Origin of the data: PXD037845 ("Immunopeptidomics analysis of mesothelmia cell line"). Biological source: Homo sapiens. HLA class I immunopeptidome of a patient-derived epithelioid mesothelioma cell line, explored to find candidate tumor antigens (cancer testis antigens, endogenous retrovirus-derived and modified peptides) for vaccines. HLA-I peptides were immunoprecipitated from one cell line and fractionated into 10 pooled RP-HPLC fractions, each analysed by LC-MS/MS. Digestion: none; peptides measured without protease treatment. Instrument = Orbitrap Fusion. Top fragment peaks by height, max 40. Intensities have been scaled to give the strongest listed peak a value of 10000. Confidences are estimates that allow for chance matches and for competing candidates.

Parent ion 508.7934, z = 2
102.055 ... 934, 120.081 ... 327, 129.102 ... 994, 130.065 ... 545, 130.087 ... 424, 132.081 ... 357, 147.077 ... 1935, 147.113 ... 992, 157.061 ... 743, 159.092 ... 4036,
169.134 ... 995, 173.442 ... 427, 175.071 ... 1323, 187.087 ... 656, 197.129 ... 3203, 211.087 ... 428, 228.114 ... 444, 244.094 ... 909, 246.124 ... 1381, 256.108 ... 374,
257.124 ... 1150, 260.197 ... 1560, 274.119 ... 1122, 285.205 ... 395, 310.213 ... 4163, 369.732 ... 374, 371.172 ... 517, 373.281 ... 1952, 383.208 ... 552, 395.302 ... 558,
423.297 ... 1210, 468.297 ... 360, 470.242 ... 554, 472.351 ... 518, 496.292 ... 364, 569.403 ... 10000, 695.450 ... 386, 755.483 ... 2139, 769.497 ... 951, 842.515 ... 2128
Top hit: SSSWPVILK
Chance of being right: 0.99
Modified residues: none
Molecular formula: C48H77N11O13
Error: +2.0 ppm
Matched intensity: 86%
Cleavages seen: 7 of 8
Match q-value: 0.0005
Source protein: Signal-transducing adaptor protein 2 (STAP2, Q9UGK3)
Protein's organism: Homo sapiens
Residues whose order the peaks leave open: none
Assignments: y1-H2O at 129.102, y1-NH3 at 130.087, a2 at 147.077, y1 at 147.113, b2-H2O at 157.061, W immonium at 159.092, int PV-CO at 169.134, b2 at 175.071, int PV at 197.129, b3-H2O at 244.094, int SW-CO at 246.124, int SW-H2O at 256.108, y2 at 260.197, int SW at 274.119, y5(2+) at 285.205, int PVI at 310.213, y6-NH3(2+) at 369.732, int SWP at 371.172, y3 at 373.281, int WPV at 383.208, int PVIL at 423.297, int SWPV at 470.242, y4 at 472.351, int WPVI at 496.292, y5 at 569.403, y6 at 755.483, y7 at 842.515